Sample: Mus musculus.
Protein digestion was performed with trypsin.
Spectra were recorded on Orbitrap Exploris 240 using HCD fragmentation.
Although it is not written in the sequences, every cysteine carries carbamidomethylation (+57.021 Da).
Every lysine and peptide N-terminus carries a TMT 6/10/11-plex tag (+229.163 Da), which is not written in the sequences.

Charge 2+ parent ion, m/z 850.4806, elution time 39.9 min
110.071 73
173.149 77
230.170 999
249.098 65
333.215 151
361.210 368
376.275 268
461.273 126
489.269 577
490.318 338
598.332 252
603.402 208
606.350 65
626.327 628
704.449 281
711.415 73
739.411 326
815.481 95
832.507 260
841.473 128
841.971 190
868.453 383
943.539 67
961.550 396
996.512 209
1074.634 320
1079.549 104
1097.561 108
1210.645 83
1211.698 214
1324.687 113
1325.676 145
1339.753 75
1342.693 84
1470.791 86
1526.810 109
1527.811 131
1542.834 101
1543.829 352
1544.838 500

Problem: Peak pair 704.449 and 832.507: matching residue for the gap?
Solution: That is a gap of 128.058, so it matches glutamine (Q) (residue mass 128.059).

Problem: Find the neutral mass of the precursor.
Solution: In daltons, 1698.947, from (m/z − 1.00728) × 2.

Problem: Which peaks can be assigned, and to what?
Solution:
- 110.07: H immonium
- 230.17: whole tag
- 333.22: a1
- 361.21: b1
- 376.28: y1
- 461.27: a2
- 489.27: b2
- 490.32: y2
- 598.33: a3
- 603.40: y3
- 606.35: y8^2
- 626.33: b3
- 704.45: y4
- 711.42: a4
- 739.41: b4
- 815.48: y5-NH3
- 832.51: y5
- 841.47: precursor-H2O^2
- 841.97: precursor-NH3^2
- 868.45: b5
- 943.54: y6-H2O
- 961.55: y6
- 996.51: b6
- 1074.63: y7
- 1079.55: b7-H2O
- 1097.56: b7
- 1210.65: b8
- 1211.70: y8
- 1324.69: b9
- 1339.75: y9

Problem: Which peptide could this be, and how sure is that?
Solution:
1) MQHLEQTLNK, probability 99%

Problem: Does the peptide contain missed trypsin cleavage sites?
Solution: Zero.